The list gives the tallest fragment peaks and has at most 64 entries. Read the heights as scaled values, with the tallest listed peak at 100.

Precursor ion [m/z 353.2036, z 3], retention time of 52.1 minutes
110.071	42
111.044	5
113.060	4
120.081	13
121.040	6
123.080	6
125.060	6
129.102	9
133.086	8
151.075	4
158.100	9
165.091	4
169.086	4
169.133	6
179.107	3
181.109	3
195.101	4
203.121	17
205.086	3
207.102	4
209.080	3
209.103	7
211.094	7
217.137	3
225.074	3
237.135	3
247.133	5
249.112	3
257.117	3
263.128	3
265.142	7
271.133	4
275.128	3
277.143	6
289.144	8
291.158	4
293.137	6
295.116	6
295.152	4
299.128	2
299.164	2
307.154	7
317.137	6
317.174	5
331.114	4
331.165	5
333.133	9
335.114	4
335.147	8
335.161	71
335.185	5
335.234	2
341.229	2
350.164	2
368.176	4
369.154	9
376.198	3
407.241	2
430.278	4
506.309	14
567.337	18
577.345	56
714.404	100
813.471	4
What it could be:
1. IMVHALRAF, 99%
Formula: C49H80N14O10S; Intensity explained: 41%; Neutral mass: 1056.589 Da; Order not shown by the fragments: I1-M2, L6-F9
Marked peaks:
m/z 110.071: immonium H
m/z 120.081: immonium F
m/z 217.137: a2
m/z 341.229: int ALR
m/z 368.176: int MVH
m/z 376.198: y3-NH3
m/z 407.241: y7++
m/z 506.309: y4
m/z 577.345: y5
m/z 714.404: y6
m/z 813.471: y7

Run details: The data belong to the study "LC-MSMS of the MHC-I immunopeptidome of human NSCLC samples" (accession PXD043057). Organism of origin: Homo sapiens. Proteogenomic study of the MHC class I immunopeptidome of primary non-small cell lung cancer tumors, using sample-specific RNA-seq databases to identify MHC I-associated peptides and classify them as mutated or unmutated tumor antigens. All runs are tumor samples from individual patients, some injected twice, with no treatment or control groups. Frozen tumor tissue homogenized in CHAPS lysis buffer; MHC I complexes immunoprecipitated with W6/32 antibody beads, acid-eluted, peptides desalted on C18 stage tips; label-free nanoLC-MS/MS (C18, positive mode) on Q Exactive HF or Orbitrap Exploris 480. Sample details: material: lung tumor tissue; clinical group: non-small cell lung carcinoma; extract: MHC class I immunoprecipitation (W6/32), eluted peptides. Enzyme: none (no digestion step).